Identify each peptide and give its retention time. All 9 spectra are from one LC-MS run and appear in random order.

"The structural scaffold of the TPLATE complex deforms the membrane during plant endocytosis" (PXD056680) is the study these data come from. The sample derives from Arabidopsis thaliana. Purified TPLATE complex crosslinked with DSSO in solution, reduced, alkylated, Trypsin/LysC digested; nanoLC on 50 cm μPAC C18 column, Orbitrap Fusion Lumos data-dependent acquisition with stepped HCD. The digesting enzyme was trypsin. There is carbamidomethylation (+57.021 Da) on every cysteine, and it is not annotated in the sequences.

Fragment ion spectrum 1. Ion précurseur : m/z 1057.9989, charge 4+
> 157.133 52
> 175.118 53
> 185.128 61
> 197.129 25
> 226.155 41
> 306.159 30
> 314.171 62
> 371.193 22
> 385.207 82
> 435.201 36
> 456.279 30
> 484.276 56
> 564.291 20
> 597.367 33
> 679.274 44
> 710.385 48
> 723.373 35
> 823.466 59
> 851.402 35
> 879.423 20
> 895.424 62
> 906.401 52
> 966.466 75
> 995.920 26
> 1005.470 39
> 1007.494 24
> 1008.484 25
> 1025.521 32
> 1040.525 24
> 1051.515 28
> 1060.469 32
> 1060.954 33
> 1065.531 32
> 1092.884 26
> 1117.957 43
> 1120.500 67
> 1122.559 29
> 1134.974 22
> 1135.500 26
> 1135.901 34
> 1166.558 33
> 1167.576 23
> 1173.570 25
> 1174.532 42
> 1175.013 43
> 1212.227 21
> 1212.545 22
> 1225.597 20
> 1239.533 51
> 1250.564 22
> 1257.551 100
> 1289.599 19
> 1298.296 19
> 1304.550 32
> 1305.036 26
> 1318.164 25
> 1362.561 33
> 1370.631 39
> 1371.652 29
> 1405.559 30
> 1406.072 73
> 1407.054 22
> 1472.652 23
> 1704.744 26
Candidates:
* ALEAVLPKPSTAQLSDMEIDECEETTLHDVNIEDEMR 99%
Peak assignments:
175.118  y(1)
306.159  y(2)
435.201  y(3)
679.274  y(5)
906.401  y(7)
1005.470  y(8)
1120.500  y(9)
1257.551  y(10)
1370.631  y(11)
851.402  y(14)++
995.920  y(16)++
1060.469  y(17)++
1117.957  y(18)++
1304.550  y(21)++
1405.559  y(23)++
185.128  b(2)
314.171  b(3)
385.207  b(4)
484.276  b(5)
597.367  b(6)
1239.533  y(10)-H2O
157.133  a(2)
456.279  a(5)
226.155  internal PK
1406.072  y(23)++ isotope
Recorded at 137.8 min

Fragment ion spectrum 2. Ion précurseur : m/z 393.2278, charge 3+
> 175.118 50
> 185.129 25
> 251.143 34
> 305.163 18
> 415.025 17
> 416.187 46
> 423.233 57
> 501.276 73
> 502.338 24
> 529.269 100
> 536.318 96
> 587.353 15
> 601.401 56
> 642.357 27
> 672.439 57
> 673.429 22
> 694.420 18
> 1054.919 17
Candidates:
* GRDSIILTFR 99%
Peak assignments:
175.118  y(1)
423.233  y(3)
536.318  y(4)
416.187  b(4)
529.269  b(5)
642.357  b(6)
305.163  y(2)-NH3
501.276  a(5)
Recorded at 49.1 min

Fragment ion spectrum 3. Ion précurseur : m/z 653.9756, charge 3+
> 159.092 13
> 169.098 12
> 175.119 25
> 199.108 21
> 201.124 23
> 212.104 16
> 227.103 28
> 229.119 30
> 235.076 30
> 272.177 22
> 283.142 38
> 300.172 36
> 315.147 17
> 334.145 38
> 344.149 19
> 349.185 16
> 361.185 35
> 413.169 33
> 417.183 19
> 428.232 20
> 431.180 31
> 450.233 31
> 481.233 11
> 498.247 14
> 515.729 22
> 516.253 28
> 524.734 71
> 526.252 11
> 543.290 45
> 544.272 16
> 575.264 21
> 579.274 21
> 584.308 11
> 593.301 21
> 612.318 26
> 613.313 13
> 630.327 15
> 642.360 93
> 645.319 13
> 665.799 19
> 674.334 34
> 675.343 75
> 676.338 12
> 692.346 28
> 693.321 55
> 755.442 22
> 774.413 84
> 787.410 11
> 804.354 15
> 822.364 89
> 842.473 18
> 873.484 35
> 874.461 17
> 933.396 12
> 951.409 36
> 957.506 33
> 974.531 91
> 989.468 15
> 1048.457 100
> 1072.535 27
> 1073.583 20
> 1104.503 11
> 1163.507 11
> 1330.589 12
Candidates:
* IWQTTPANPEENETSSR 99%
Peak assignments:
175.119  y(1)
349.185  y(3)
450.233  y(4)
579.274  y(5)
693.321  y(6)
822.364  y(7)
951.409  y(8)
1048.457  y(9)
524.734  y(9)++
1330.589  y(12)
665.799  y(12)++
300.172  b(2)
428.232  b(3)
630.327  b(5)
804.354  y(7)-H2O
933.396  y(8)-H2O
515.729  y(9)-H2O++
612.318  b(5)-H2O
272.177  a(2)
283.142  internal PAN
159.092  imm. W
Recorded at 29.2 min

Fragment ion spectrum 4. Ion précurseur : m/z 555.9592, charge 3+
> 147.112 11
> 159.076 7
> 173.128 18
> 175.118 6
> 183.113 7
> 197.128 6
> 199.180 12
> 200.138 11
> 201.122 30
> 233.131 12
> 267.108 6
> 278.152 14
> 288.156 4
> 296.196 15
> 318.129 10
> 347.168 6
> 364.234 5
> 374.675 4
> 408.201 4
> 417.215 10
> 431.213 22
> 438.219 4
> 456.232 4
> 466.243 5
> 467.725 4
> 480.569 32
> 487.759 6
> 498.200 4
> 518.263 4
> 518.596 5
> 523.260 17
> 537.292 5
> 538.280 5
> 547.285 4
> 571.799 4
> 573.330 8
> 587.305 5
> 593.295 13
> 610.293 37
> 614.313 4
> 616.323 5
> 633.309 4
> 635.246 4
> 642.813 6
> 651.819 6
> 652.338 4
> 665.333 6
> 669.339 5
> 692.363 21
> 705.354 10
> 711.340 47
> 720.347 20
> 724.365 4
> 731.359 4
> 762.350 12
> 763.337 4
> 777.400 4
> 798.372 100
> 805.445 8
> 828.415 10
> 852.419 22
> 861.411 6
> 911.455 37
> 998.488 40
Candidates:
* LLHESSGHIVSVEMK 99%
Peak assignments:
147.112  y(1)
278.152  y(2)
593.295  y(5)
692.363  y(6)
805.445  y(7)
587.305  y(11)++
651.819  y(12)++
720.347  y(13)++
480.569  y(13)+++
518.263  y(14)+++
364.234  b(3)
724.365  b(7)
861.411  b(8)
431.213  b(8)++
487.759  b(9)++
537.292  b(10)++
642.813  y(12)-H2O++
711.340  y(13)-H2O++
571.799  b(11)-H2O++
199.180  a(2)
518.596  y(14)+++ isotope
Recorded at 32.2 min

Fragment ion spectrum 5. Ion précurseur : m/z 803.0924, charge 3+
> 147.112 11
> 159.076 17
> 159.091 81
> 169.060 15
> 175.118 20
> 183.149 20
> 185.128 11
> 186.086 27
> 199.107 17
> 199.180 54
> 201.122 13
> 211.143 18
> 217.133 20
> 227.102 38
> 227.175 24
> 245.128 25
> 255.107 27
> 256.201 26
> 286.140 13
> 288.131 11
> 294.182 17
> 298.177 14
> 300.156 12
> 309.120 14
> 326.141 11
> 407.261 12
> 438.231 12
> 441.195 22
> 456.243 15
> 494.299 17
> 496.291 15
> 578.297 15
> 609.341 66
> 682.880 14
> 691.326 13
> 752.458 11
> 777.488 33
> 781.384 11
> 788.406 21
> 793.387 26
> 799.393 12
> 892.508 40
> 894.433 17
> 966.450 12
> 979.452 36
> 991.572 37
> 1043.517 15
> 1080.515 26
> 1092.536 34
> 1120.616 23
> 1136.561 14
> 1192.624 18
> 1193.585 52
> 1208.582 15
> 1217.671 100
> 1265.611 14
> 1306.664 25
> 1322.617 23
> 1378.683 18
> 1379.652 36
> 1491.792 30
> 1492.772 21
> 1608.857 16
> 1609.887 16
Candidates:
* GQSAPLSSAPFFPEVDGLLSLFK 99%
Peak assignments:
147.112  y(1)
294.182  y(2)
407.261  y(3)
494.299  y(4)
777.488  y(7)
892.508  y(8)
991.572  y(9)
496.291  y(9)++
1120.616  y(10)
1217.671  y(11)
609.341  y(11)++
682.880  y(12)++
1608.857  y(14)
186.086  b(2)
799.393  b(9)
1043.517  b(11)
169.060  b(2)-NH3
255.107  b(3)-H2O
326.141  b(4)-H2O
781.384  b(9)-H2O
245.128  a(3)
286.140  internal DGL
298.177  internal PLS
441.195  internal PEVD
456.243  internal PLSSA
Recorded at 163.7 min

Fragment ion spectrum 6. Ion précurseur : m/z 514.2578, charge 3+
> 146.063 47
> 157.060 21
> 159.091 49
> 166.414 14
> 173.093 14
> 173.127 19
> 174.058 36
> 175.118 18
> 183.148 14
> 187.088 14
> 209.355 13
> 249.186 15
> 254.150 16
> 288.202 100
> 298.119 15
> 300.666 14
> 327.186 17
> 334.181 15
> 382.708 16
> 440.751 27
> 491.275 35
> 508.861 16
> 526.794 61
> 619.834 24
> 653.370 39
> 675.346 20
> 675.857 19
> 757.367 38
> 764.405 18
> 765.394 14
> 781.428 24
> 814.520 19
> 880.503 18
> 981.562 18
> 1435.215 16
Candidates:
* [Acetyl]-MEWATVQHLDLR 99%
Peak assignments:
175.118  y(1)
288.202  y(2)
653.370  y(5)
327.186  y(5)++
781.428  y(6)
880.503  y(7)
440.751  y(7)++
491.275  y(8)++
526.794  y(9)++
619.834  y(10)++
174.058  b(1)
764.405  y(6)-NH3
382.708  y(6)-NH3++
675.346  y(11)-H2O++
146.063  a(1)
173.093  internal AT
159.091  imm. W
Recorded at 126.5 min

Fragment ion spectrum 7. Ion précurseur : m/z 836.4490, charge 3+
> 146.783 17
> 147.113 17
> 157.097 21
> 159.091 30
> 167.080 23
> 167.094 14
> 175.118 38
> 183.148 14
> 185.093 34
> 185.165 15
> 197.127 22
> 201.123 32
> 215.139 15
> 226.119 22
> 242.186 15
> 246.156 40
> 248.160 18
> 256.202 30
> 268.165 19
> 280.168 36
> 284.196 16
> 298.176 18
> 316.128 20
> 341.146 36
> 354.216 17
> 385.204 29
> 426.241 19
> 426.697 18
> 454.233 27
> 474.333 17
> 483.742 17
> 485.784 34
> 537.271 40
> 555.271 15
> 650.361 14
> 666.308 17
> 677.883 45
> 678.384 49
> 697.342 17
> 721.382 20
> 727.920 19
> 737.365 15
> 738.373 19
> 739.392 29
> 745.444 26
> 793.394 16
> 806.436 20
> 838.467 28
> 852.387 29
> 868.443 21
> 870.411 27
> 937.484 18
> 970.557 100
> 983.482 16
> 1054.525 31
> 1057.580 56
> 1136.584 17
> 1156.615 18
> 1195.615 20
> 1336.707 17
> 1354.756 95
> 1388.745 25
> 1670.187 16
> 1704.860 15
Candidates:
* WEPQDLTLAVPSLSPQGVDLLTK 99%
Peak assignments:
147.113  y(1)
248.160  y(2)
474.333  y(4)
745.444  y(7)
970.557  y(9)
485.784  y(9)++
1057.580  y(10)
1354.756  y(13)
677.883  y(13)++
316.128  b(2)
870.411  b(7)
983.482  b(8)
1054.525  b(9)
852.387  b(7)-H2O
268.165  internal AVP
280.168  internal PSL-H2O
284.196  internal LAV
298.176  internal PSL
341.146  internal PQD
454.233  internal PQDL
159.091  imm. W
678.384  y(13)++ isotope
Recorded at 148.7 min

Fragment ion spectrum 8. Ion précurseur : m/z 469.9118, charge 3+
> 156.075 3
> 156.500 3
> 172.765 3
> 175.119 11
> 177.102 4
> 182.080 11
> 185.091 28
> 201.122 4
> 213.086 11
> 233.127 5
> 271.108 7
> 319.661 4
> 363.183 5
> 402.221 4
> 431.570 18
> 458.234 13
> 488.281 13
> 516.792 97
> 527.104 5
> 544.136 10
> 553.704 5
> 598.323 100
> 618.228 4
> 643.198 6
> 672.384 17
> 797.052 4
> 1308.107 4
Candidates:
* DPYGFRPLVMGR 99%
Peak assignments:
175.119  y(1)
363.183  y(3)
672.384  y(6)
488.281  y(8)++
516.792  y(9)++
598.323  y(10)++
431.570  y(11)+++
213.086  b(2)
185.091  a(2)
Recorded at 65.7 min

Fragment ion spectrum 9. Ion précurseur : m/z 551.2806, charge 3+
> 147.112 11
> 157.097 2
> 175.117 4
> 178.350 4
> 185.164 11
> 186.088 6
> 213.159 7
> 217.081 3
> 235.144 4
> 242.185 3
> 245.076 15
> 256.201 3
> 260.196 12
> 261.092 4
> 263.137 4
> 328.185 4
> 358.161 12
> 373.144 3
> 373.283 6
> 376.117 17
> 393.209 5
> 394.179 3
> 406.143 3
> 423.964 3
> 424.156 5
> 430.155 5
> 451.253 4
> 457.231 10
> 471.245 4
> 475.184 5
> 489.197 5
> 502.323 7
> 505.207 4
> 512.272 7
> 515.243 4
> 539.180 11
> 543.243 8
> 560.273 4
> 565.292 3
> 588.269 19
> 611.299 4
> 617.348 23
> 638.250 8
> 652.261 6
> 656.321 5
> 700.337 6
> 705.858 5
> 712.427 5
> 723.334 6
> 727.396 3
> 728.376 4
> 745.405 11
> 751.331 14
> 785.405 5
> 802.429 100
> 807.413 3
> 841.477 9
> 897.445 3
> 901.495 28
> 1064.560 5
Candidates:
* VLDEMYVGQDELIK 99%
Peak assignments:
147.112  y(1)
260.196  y(2)
373.283  y(3)
502.323  y(4)
617.348  y(5)
745.405  y(6)
802.429  y(7)
901.495  y(8)
451.253  y(8)++
1064.560  y(9)
213.159  b(2)
328.185  b(3)
457.231  b(4)
588.269  b(5)
751.331  b(6)
242.185  y(2)-H2O
727.396  y(6)-H2O
728.376  y(6)-NH3
785.405  y(7)-NH3
393.209  y(7)-NH3++
185.164  a(2)
560.273  a(5)
723.334  a(6)
157.097  internal VG
186.088  internal GQ
217.081  internal DE-CO
235.144  internal YV-CO
245.076  internal DE
261.092  internal EM
263.137  internal YV
358.161  internal LDE
376.117  internal DEM
394.179  internal MYV
406.143  internal EMY-H2O
424.156  internal EMY
430.155  internal GQDE
471.245  internal DELI
489.197  internal LDEM
539.180  internal DEMY
Recorded at 89.5 min